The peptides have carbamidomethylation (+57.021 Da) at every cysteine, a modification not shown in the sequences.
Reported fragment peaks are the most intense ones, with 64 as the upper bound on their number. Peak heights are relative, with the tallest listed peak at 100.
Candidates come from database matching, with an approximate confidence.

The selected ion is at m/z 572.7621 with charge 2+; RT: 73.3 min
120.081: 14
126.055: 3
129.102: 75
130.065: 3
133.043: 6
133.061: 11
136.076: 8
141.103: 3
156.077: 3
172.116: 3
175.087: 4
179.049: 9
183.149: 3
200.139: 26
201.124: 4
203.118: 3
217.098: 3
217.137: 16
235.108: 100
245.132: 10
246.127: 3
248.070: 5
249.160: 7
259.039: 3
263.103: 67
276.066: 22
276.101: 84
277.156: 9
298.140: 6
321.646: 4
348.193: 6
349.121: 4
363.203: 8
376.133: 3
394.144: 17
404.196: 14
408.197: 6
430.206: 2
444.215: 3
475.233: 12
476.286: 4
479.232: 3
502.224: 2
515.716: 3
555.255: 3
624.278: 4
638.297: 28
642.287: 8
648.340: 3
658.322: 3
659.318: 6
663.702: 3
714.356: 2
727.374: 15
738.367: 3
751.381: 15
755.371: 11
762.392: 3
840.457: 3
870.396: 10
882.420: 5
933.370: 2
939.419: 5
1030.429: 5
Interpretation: DFMLYAKPC
Probability correct: 0.99
Mods: only the fixed ones | Molecular formula: C52H77N11O14S2 | Calculated monoisotopic mass: 1143.5093 Da | Mass error: +0.3 ppm | Explained intensity: 64% | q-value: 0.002 | Neutral mass: 1143.510 Da | Termini: one end was not made by the enzyme
Assignments:
179.049: y1 +C
276.101: y2 +P
404.196: y3 +K
475.233: y4 +A
638.297: y5 +Y
751.381: y6 +L
882.420: y7 +M
263.103: b2 +DF
394.144: b3 +M
376.133: b3-H2O
235.108: a2
200.139: int(AK)
217.137: int(ML-CO)
245.132: int(ML)
249.160: int(LY-CO)
277.156: int(LY)
348.193: int(LYA)
363.203: int(YAK)
408.197: int(MLY)
476.286: int(LYAK)
479.232: int(MLYA)
120.081: immonium F
133.043: immonium C(cam)
136.076: immonium Y

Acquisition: Proteins were digested with Asp-N. MS2 spectra: HCD, acquired on Orbitrap Exploris 480.